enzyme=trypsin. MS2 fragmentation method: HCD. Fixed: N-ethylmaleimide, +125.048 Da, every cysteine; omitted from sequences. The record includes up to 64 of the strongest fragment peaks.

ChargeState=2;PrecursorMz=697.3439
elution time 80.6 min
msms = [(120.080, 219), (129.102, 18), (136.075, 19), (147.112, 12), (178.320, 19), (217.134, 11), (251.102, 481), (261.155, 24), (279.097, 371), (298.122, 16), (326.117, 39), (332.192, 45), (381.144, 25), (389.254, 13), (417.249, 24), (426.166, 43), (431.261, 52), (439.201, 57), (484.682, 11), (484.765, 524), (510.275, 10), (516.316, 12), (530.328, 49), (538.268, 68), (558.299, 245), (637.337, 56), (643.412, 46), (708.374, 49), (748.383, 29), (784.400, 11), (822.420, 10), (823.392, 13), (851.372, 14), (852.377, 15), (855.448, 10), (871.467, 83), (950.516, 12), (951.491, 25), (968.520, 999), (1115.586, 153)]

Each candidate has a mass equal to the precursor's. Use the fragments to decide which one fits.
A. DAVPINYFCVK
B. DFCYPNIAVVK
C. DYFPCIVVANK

C = DYFPCIVVANK. Matching b and y ions: 1 for A, 2 for B and 13 for C.

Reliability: 99%
Ion assignments: 120.08 imm(F); 129.10 y1-H2O; 136.08 imm(Y); 147.11 y1; 251.10 a2; 261.16 y2; 279.10 b2; 298.12 int. PC-CO; 326.12 int. PC; 332.19 y3; 426.17 b3; 431.26 y4; 439.20 int. PCI; 484.77 y8++; 530.33 y5; 538.27 int. PCIV; 558.30 y9++; 637.34 int. PCIVV; 643.41 y6; 708.37 int. PCIVVA; 871.47 y7; 951.49 y8-NH3; 968.52 y8; 1115.59 y9